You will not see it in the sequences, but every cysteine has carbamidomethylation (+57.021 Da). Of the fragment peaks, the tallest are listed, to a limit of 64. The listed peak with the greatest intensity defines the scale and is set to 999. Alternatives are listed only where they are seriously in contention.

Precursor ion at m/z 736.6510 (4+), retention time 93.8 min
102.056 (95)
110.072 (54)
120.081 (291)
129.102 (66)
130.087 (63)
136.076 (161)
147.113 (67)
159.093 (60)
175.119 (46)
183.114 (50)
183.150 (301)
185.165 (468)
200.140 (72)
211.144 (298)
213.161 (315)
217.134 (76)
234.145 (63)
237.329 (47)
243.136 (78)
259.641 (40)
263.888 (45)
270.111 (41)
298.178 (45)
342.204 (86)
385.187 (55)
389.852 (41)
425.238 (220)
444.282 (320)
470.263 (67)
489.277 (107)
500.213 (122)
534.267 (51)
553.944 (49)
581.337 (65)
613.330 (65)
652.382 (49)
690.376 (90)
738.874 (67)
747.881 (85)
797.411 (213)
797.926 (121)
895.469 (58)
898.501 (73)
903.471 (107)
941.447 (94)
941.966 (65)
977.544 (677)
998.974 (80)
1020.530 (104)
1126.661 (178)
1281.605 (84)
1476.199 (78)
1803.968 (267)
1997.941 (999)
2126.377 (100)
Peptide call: VIEINLDTLEPLVN[Deamidated]GPFTPDLAHPISK, almost certain, 98%
Molecular formula: C135H215N31O42; Calculated mass: 2942.5641 Da; Precursor mass error: +3.7 ppm; Backbone bonds with an ion: 14 of 26; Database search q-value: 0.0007; Protein: Aconitate hydratase, mitochondrial (mAcon2, Q8T4D6); Position in protein: 335-361; Species: Drosophila melanogaster; Residues the ladder does not order: V1-I2, I4-T8, L9-E10, P11-L12, G15-P16, F17-T18, P19-L21, P24-I25
Annotation: {"imm E": 102.056, "imm H": 110.072, "imm F": 120.081, "y1-H2O": 129.102, "y1-NH3": 130.087, "y1": 147.113, "PL-CO internal": 183.150, "a2": 185.165, "PL internal": 211.144, "b2": 213.161, "y2": 234.145, "IE internal": 243.136, "N[Deamidated]GP internal": 270.111, "PIS internal": 298.178, "b3": 342.204, "PLVN[Deamidated] internal": 425.238, "y4": 444.282, "IEIN internal": 470.263, "y9++": 489.277, "PDLAH internal": 534.267, "y5": 581.337, "y11++": 613.330, "y6": 652.382, "y13++": 690.376, "y14-H2O++": 738.874, "y14++": 747.881, "y15++": 797.411, "b8": 898.501, "y9": 977.544, "y17": 1803.968}

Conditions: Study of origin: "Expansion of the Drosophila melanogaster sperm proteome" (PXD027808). The analysed material came from Drosophila melanogaster. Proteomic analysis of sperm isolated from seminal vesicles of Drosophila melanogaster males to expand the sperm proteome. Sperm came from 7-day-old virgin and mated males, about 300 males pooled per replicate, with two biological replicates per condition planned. Peptides were generated by digestion with trypsin. The instrument in this experiment was Q Exactive.